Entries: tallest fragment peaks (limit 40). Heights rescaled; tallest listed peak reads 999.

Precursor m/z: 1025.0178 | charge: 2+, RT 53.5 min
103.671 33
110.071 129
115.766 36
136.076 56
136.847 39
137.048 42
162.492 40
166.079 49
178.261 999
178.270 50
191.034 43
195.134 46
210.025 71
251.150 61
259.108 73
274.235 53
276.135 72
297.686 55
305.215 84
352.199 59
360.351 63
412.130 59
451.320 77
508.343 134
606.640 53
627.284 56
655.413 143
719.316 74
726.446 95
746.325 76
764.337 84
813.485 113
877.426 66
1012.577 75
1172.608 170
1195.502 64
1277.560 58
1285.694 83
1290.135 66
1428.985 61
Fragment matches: 451.320 y1 +K[TMTpro] | 508.343 y2 +G | 655.413 y3 +F | 726.446 y4 +A | 813.485 y5 +S | 1012.577 y8 +AGA | 1172.608 y9 +C[Carbamidomethyl] | 1285.694 y10 +I | 276.135 b2 +QF | 627.284 b5 +SYT | 764.337 b6 +H | 877.426 b7 +I | 259.108 b2-NH3 | 746.325 b6-H2O | 352.199 int THI | 110.071 imm H | 136.076 imm Y | 305.215 tag ion
Assignment: QFSYTHIC[Carbamidomethyl]AGASAFGK[TMTpro] (firm)
PTMs: carbamidomethylation on C8 and a TMTpro tag on K16 | Elemental formula: C86[13C]7H138N22[15N]2O26S | Bonds covered: 10 of 15 | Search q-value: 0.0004 | Species: Mus musculus | Measured neutral mass: 2048.021 Da | Residues the ladder does not order: Q1-F2, S3-T5, A9-A11

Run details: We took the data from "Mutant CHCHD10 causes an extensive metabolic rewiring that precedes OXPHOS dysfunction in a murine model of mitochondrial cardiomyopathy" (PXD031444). Taxon: Mus musculus. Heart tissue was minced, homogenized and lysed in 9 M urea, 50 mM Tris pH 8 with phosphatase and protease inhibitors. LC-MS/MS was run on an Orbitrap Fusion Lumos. Sample conditions: material: heart. The enzyme used for digestion was trypsin. The mass spectrometer used was Orbitrap Fusion Lumos, with HCD as the fragmentation method.